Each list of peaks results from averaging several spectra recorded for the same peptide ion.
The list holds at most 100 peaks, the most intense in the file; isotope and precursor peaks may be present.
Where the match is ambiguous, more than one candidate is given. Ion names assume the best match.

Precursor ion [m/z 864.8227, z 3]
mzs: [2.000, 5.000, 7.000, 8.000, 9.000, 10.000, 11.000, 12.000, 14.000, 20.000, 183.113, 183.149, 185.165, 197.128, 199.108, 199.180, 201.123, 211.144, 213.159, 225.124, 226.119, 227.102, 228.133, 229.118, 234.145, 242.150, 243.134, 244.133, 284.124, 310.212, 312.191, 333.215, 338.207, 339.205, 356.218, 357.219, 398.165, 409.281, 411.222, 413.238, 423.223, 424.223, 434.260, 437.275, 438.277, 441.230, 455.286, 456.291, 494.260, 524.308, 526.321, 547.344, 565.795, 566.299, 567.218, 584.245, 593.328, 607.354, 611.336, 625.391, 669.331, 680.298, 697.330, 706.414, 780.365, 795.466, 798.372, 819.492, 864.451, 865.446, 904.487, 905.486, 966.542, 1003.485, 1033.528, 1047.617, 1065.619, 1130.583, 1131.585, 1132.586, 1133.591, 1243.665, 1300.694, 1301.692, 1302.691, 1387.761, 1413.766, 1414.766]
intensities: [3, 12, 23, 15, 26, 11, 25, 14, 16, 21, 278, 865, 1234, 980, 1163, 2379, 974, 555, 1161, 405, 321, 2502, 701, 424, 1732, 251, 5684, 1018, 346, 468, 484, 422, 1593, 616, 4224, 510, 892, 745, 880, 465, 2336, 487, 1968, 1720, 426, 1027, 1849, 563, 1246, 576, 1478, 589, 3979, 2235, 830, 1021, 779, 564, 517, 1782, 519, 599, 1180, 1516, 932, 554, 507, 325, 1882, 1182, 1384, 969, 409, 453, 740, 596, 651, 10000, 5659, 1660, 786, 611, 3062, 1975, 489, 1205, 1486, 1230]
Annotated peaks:
- 234.145: y2
- 333.215: y3
- 434.260: y4
- 547.344: y5
- 243.134: b2
- 356.218: b3
- 455.286: b4
- 625.391: b6
- 1065.619: b10
- 225.124: b2-H2O
- 338.207: b3-H2O
- 437.275: b4-H2O
- 1047.617: b10-H2O
- 284.124: internal PEG
- 411.222: internal APEL
- 441.230: internal PELT
- 244.133: b2 isotope
- 339.205: b3-H2O isotope
- 357.219: b3 isotope
- 438.277: b4-H2O isotope
- 456.291: b4 isotope
Hits: {"ELLVVAPELTIIGLPEGN[Deamidated]WITVSK": "90%"}
Molecular formula: C121H198N26O36
Intensity explained: 28%
Backbone bonds with an ion: 9 of 23
Organism: Escherichia coli
Stretches of unproven order: E1-L2, V5-A6, P7-T10, I11-W19, S23-K24

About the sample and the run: The sample was taken from Escherichia coli. Tandem mass spectra were obtained by HCD.